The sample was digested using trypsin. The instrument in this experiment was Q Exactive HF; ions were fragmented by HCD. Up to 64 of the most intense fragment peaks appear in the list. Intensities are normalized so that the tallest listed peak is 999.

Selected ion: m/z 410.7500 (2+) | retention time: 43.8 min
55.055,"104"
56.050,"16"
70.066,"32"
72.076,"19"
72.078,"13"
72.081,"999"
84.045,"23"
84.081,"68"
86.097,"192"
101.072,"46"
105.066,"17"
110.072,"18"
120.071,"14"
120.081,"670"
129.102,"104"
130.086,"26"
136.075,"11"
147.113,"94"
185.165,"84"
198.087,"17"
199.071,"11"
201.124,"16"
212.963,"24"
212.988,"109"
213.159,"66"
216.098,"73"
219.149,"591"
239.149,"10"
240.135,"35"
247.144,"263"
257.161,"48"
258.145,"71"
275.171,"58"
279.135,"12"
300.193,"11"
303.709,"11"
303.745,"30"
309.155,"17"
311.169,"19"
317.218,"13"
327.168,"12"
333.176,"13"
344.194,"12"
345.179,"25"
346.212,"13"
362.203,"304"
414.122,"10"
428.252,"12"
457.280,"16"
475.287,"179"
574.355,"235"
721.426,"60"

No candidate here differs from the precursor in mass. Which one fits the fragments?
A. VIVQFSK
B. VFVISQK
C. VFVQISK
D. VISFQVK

B

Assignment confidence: confident, 99%
Annotation:
* 147.113 = y1+
* 275.171 = y2+
* 362.203 = y3+
* 475.287 = y4+
* 574.355 = y5+
* 721.426 = y6+
* 247.144 = b2+
* 346.212 = b3+
* 129.102 = y1-H2O+
* 130.086 = y1-NH3+
* 257.161 = y2-H2O+
* 258.145 = y2-NH3+
* 344.194 = y3-H2O+
* 345.179 = y3-NH3+
* 457.280 = y4-H2O+
* 219.149 = a2+
* 185.165 = internal-VI-CO
* 198.087 = internal-SQ-H2O
* 201.124 = internal-IS
* 213.159 = internal-VI
* 216.098 = internal-SQ
* 300.193 = internal-VIS
* 428.252 = internal-VISQ
* 72.081 = immonium V
* 84.045 = immonium Q-NH3
* 84.081 = immonium K-NH3
* 86.097 = immonium L/I
* 101.072 = immonium Q
* 120.081 = immonium F